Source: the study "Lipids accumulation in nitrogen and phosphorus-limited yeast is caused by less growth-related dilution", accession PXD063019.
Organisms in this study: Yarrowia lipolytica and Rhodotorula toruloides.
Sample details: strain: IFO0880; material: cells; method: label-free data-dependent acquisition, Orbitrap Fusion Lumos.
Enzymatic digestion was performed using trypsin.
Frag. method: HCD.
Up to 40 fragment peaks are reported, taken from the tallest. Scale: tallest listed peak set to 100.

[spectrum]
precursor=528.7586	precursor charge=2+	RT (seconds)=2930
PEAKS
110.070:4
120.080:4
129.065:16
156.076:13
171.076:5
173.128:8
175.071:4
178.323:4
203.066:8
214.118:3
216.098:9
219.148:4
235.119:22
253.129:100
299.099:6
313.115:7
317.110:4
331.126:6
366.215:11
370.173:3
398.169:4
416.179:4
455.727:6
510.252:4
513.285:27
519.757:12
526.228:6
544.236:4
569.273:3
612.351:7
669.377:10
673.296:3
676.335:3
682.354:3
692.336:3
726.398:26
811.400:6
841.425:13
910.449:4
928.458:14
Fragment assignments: 156.08 [y1 +H]; 253.13 [y2 +P]; 366.22 [y3 +I]; 513.29 [y4 +F]; 612.35 [y5 +V]; 669.38 [y6 +G]; 726.40 [y7 +G]; 841.43 [y8 +D]; 928.46 [y9 +S]; 129.07 [b2 +GA]; 216.10 [b3 +S]; 331.13 [b4 +D]; 544.24 [b7 +GGV]; 235.12 [y2-H2O]; 910.45 [y9-H2O]; 455.73 [y9-H2O 2+]; 313.12 [b4-H2O]; 526.23 [b7-H2O]; 673.30 [b8-H2O]; 519.76 [p-H2O 2+]; 175.07 [internal SD-CO]; 203.07 [internal SD]; 214.12 [internal GGV]; 317.11 [internal SDGG]; 110.07 [imm. H]; 120.08 [imm. F]
Leading candidate: GASDGGVFIPH - firm, 99%
Error: -0.9 ppm | Share of listed intensity explained: 85% | Bond coverage: 9 of 10 | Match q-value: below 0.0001 | Peptide ends: one end was not made by the enzyme | Order not fixed by the main ion series: G1-A2